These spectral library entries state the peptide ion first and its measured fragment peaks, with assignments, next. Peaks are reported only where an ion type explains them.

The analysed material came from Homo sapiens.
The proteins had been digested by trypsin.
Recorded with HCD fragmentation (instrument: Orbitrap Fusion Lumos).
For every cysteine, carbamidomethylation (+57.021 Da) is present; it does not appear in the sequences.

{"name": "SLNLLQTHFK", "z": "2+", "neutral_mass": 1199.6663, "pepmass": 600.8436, "peaks": [[110.072, 9, "H immonium"], [120.081, 4, "F immonium"], [129.103, 9, "y1-H2O+"], [130.087, 5, "y1-NH3+"], [147.113, 9, "y1+"], [173.129, 100, "a2+"], [183.114, 4, "b2-H2O+"], [199.183, 2, "int(LL-CO)"], [200.140, 20, "int(LN-CO)"], [201.124, 28, "b2+"], [227.177, 1, "int(LL)"], [228.136, 12, "int(LN)"], [239.115, 5, "int(TH)"], [242.151, 2, "int(LQ)"], [257.140, 2, "int(HF-CO)"], [276.171, 1, "y2-H2O+"], [285.135, 6, "int(HF)"], [287.173, 2, "a3+"], [294.182, 10, "y2+"], [297.158, 2, "b3-H2O+"], [315.167, 25, "b3+"], [341.221, 4, "int(LNL)"], [349.165, 1, "int(QTH-H2O)"], [367.176, 3, "int(QTH)"], [386.184, 3, "int(THF)"], [400.258, 3, "a4+"], [410.245, 2, "b4-H2O+"], [413.230, 1, "y3-H2O+"], [428.251, 7, "b4+"], [431.243, 18, "y3+"], [500.784, 2, "y8++"], [514.246, 1, "int(QTHF)"], [532.291, 14, "y4+"], [642.343, 6, "y5-H2O+"], [643.322, 8, "y5-NH3+"], [660.349, 15, "y5+"], [755.423, 2, "y6-H2O+"], [773.434, 38, "y6+"], [886.516, 16, "y7+"], [982.543, 2, "y8-H2O+"], [983.535, 6, "y8-NH3+"], [1000.564, 25, "y8+"]]}
Estimated confidence: 0.99

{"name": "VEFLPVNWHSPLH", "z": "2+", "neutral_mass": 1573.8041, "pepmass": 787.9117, "peaks": [[110.072, 15, "H immonium"], [120.081, 36, "F immonium"], [156.077, 33, "y1+"], [159.093, 8, "W immonium"], [169.135, 6, "int(PV-CO)"], [197.130, 5, "int(PV)"], [201.125, 21, "a2+"], [229.119, 100, "b2+"], [233.166, 10, "int(FL-CO)"], [249.123, 3, "int(EF-CO)"], [261.161, 4, "int(FL)"], [269.164, 3, "y2+"], [277.119, 5, "int(EF)"], [311.173, 8, "int(PVN)"], [366.215, 12, "y3+"], [376.188, 37, "b3+"], [435.239, 4, "y4-H2O+"], [453.245, 10, "y4+"], [486.255, 2, "y8-H2O++"], [572.302, 3, "y5-H2O+"], [590.303, 9, "y5+"], [729.380, 3, "y12-H2O++"], [890.426, 3, "y7+"], [1069.542, 4, "y9-NH3+"], [1086.532, 10, "y9+"], [1346.696, 4, "y11+"]]}
Estimated confidence: 0.99